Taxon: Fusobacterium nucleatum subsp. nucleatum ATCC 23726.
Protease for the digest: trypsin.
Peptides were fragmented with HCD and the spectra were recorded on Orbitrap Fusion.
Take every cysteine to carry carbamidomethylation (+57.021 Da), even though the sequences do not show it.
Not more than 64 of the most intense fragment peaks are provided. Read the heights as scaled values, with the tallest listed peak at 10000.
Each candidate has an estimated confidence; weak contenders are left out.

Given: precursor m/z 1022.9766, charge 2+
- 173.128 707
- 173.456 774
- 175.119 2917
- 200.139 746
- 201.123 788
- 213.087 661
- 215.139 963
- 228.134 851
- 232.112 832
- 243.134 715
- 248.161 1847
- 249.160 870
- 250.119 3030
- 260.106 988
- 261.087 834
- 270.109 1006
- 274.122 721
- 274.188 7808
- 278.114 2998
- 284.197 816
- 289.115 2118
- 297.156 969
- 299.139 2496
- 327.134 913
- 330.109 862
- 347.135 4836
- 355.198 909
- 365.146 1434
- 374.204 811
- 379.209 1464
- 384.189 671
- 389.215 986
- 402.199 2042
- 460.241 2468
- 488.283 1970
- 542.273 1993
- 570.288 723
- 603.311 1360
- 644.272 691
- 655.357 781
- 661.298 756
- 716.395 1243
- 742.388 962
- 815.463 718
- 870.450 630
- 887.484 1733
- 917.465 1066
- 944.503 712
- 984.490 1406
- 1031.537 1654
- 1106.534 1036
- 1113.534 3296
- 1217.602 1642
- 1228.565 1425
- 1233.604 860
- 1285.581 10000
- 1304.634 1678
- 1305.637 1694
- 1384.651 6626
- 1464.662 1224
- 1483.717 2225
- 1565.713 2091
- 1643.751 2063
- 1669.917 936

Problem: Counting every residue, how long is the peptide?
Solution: Residue count: 18.

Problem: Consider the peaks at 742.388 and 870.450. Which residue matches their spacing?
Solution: Gap 128.062: glutamine (Q), residue mass 128.059.

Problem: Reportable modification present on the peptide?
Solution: Modifications to report: none.

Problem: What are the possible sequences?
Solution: SSNLCVVGDENQSIYGFR
Reliability: high, 99%

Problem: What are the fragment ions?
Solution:
m/z 175.12: y1
m/z 289.12: b3
m/z 374.20: a4
m/z 379.21: y3
m/z 384.19: b4-H2O
m/z 402.20: b4
m/z 542.27: y4
m/z 644.27: b6-NH3
m/z 655.36: y5
m/z 661.30: b6
m/z 742.39: y6
m/z 870.45: y7
m/z 984.49: y8
m/z 1113.53: y9
m/z 1228.57: y10
m/z 1285.58: y11
m/z 1384.65: y12
m/z 1483.72: y13
m/z 1643.75: y14